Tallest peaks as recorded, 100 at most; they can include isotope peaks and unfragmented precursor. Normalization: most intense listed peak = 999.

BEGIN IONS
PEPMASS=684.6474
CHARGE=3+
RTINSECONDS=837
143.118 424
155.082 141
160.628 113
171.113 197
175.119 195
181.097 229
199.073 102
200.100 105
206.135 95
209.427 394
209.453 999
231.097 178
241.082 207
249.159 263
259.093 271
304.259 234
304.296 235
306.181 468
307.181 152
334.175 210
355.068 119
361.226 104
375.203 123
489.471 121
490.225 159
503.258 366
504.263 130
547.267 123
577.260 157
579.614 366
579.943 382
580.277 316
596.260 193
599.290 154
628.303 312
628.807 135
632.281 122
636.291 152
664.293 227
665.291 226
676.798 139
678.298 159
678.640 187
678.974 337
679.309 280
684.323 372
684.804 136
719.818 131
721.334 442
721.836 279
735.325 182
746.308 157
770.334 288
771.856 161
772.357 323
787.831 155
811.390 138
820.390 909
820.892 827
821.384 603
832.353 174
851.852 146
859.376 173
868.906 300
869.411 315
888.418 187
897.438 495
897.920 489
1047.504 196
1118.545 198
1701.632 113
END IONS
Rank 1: EEGPPTGEHAGEETKGEAAR (0.99)
PTMs: none | Molecular formula: C83H130N26O35 | Precursor error: +0.6 ppm | Explained intensity: 46% | Cleavages seen: 11 of 19 | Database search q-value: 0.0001 | Protein match: RRM domain-containing protein (TGGT1_206670, S7UUT7) | Taxon: Toxoplasma gondii | Precursor neutral mass: 2050.920 Da
Peak labels: [(820.390, "y16 2+"), (820.892, "y16 2+ iso1"), (897.438, "y18 2+"), (721.334, "y14 2+"), (579.943, "y17 3+ iso1"), (503.258, "y5"), (579.614, "y17 3+"), (678.974, "precursor-NH3 3+"), (580.277, "y17 3+ iso2"), (869.411, "y17 2+ iso1"), (628.303, "y12 2+"), (868.906, "y17 2+"), (679.309, "precursor-NH3 3+ iso1"), (721.836, "y14 2+ iso1"), (259.093, "b2"), (241.082, "b2-H2O"), (1118.545, "y11"), (1047.504, "y10"), (175.119, "y1"), (596.260, "b12 2+"), (888.418, "y18-H2O 2+"), (231.097, "a2"), (859.376, "b17-H2O 2+"), (771.856, "y15 2+"), (811.390, "y16-H2O 2+"), (628.807, "y12 2+ iso1"), (504.263, "y5 iso1")]

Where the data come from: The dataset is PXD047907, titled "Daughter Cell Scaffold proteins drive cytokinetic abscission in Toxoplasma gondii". The sample under study is from Toxoplasma gondii GT1. Sample conditions: material: tachyzoites. The peptides result from digestion with trypsin. Instrument: Q Exactive.